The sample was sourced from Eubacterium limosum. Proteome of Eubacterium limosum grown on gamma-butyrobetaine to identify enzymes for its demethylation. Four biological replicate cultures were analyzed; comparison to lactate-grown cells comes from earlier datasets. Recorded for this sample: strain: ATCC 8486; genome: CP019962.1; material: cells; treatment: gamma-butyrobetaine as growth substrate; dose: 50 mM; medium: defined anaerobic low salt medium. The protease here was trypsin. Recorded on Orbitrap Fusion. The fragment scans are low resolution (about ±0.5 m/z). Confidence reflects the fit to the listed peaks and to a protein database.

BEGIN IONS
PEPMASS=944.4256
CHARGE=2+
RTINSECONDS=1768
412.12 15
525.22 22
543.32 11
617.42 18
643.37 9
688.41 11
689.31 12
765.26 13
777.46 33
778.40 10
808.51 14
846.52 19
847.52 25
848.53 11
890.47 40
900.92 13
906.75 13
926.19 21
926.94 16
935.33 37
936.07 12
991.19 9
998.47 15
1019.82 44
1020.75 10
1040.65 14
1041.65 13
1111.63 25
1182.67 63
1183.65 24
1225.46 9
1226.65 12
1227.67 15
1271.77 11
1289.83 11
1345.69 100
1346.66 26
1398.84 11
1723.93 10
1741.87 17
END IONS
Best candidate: EGNEIYYELC[Carbamidomethyl]NEQVK
How sure: 99%
Elemental formula: C81H122N20O30S
Matched intensity: 65%
Cleavages seen: 7 of 14
Neutral mass: 1886.837 Da
Assigned peaks: 412.12 b4-H2O; 525.22 b5-H2O; 543.32 b5; 617.42 y5; 688.41 b6-H2O; 689.31 b6-NH3; 777.46 y6; 778.40 y6 iso1; 890.47 y7; 935.33 parent-H2O²⁺; 998.47 b8; 1019.82 y8; 1020.75 y8 iso1; 1111.63 b9; 1182.67 y9; 1183.65 y9 iso1; 1345.69 y10; 1346.66 y10 iso1; 1741.87 b14